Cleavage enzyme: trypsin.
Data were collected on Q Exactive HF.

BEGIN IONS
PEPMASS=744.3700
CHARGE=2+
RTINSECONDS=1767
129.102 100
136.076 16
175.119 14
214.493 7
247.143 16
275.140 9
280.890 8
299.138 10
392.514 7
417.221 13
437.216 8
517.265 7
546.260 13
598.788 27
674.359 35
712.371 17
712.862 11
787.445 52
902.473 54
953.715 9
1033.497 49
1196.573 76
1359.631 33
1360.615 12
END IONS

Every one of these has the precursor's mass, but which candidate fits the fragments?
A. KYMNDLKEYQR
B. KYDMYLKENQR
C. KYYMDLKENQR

(C)

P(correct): 99%
Fragment ions: imm Y (136.076), y1 (175.119), b2-NH3 (275.140), y3 (417.221), b3-H2O (437.216), y8++ (517.265), y4 (546.260), y9++ (598.788), y5 (674.359), y6 (787.445), y7 (902.473), y8 (1033.497), y9 (1196.573), y10 (1359.631)